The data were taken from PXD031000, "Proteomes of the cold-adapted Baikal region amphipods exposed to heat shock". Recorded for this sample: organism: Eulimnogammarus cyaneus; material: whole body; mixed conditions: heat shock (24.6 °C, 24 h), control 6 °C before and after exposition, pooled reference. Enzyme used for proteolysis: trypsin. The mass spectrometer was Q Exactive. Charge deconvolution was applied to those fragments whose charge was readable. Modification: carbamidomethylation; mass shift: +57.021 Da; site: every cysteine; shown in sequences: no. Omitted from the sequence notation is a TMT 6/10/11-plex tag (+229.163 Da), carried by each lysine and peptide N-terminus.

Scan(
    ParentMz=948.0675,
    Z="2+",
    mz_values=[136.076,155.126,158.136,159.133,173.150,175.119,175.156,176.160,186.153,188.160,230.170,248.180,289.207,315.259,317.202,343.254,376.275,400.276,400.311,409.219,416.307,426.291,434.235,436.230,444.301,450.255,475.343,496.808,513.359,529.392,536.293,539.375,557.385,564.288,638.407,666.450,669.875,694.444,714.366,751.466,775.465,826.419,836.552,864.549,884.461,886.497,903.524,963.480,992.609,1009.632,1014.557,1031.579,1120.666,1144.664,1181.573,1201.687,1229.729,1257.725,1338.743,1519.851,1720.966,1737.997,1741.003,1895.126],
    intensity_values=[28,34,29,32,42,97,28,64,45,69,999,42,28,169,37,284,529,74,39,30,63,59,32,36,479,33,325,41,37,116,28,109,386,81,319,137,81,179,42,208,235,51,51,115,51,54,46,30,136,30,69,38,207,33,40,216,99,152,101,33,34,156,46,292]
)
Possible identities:
  LTLHGLQQHYVK (99%)
Modifications: only the fixed ones
Precursor mass error: +0.5 ppm
Matched intensity: 83%
Backbone bonds with an ion: 11 of 11
Precursor neutral mass: 1894.120 Da
Stretches of unproven order: none
Peaks accounted for:
ion	m/z
y1	376.275
y2	475.343
y3	638.407
y4	775.465
y5	903.524
y6	1031.579
y7	1144.664
y8	1201.687
y9	1338.743
y9++	669.875
b1	343.254
b2	444.301
b3	557.385
b4	694.444
b5	751.466
b6	864.549
b7	992.609
b7++	496.808
b8	1120.666
b9	1257.725
b11	1519.851
y5-NH3	886.497
y6-NH3	1014.557
b2-H2O	426.291
b3-H2O	539.375
a1	315.259
a2	416.307
a3	529.392
a4	666.450
a6	836.552
a9	1229.729
precursor	1895.126
int(TLHG)	409.219
int(HGLQ)	436.230
Y immonium	136.076
intact tag	230.170